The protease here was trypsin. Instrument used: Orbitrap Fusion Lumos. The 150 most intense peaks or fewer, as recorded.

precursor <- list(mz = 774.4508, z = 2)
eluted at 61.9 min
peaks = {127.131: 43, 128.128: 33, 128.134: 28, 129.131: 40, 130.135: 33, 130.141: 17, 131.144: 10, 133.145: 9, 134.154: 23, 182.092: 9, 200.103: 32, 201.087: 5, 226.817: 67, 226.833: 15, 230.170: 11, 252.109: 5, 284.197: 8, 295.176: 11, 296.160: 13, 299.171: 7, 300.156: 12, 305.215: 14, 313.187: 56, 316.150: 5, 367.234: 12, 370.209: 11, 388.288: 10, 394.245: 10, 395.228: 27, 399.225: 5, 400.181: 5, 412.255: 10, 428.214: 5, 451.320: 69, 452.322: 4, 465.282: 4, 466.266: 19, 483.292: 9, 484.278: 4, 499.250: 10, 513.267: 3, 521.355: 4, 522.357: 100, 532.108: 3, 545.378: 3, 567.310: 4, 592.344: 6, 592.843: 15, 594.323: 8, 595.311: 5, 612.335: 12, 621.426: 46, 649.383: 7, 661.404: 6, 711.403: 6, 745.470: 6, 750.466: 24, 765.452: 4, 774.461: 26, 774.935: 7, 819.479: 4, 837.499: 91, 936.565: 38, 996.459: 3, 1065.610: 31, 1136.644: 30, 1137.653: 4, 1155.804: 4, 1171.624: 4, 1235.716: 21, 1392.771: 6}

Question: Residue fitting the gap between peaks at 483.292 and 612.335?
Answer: The observed gap, 129.043, agrees with the residue mass of glutamate (E), 129.043.

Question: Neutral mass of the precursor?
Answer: 1546.887 Da, from (m/z − 1.00728) × 2.

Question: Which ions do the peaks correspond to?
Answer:
mz,ion
451.320,y(1)
522.357,y(2)
621.426,y(3)
750.466,y(4)
837.499,y(5)
936.565,y(6)
1065.610,y(7)
1136.644,y(8)
1235.716,y(9)
200.103,b(2)
313.187,b(3)
412.255,b(4)
483.292,b(5)
612.335,b(6)
711.403,b(7)
182.092,b(2)-H2O
295.176,b(3)-H2O
296.160,b(3)-NH3
394.245,b(4)-H2O
395.228,b(4)-NH3
465.282,b(5)-H2O
466.266,b(5)-NH3
594.323,b(6)-H2O
595.311,b(6)-NH3
765.452,p-H2O++
201.087,internal AE
284.197,internal AIV
300.156,internal VAE
316.150,internal EVS
399.225,internal VAEV
305.215,tag ion
127.131,tag reporter
128.128,tag reporter
128.134,tag reporter
129.131,tag reporter
130.135,tag reporter
130.141,tag reporter
131.144,tag reporter
133.145,tag reporter
134.154,tag reporter
452.322,y(1) iso1
1137.653,y(8) iso1

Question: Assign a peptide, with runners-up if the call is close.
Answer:
#1 QAIVAEVSEVAK[TMTpro] (prob. 99%)

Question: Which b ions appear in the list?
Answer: b2, b3, b4, b5, b6 and b7.

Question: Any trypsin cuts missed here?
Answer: Zero.